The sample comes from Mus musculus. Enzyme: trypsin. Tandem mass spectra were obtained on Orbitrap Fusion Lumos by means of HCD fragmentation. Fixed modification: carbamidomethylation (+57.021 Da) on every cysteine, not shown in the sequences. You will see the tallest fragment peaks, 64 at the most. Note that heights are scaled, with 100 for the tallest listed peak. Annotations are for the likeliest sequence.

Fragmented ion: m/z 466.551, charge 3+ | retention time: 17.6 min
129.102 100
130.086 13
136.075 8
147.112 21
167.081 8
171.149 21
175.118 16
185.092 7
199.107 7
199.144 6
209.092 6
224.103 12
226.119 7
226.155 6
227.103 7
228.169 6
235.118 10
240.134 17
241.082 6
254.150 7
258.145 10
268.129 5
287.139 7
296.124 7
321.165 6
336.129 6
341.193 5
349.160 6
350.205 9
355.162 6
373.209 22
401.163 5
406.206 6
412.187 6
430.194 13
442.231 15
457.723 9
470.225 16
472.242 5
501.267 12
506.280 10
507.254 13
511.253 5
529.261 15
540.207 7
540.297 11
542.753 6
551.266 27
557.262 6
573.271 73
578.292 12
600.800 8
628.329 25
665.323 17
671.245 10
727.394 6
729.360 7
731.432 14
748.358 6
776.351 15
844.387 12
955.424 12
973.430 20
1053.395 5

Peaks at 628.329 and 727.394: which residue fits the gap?
The difference is 99.065, which corresponds to valine (V), residue mass 99.068.

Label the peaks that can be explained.
y1 +K = 147.112; y3 +PE = 373.209; y4 +S(+79.97) = 540.207; y5 +M = 671.245; y5(2+) = 336.129; b2 +VV = 199.144; b6 = 628.329; b7 +V = 727.394; y1-H2O = 129.102; y1-NH3 = 130.086; y2-H2O = 258.145; y4-H3PO4 = 442.231; y5-H3PO4 = 573.271; y5-H3PO4(2+) = 287.139; y7-H3PO4 = 729.360; y8-H3PO4 = 844.387; y9-H3PO4 = 973.430; y9-H2O = 1053.395; y10-H3PO4(2+) = 551.266; y11-H3PO4(2+) = 600.800; a2 = 171.149; int. EDGV = 401.163; int. KEDG = 430.194; int. VKED = 472.242

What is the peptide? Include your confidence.
* VVKEDGVMS(+79.97)PEK, 0.99

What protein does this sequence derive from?
Reticulon-4 (Rtn4, Q99P72), residues 336 to 347.

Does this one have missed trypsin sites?
1 in total, after K3.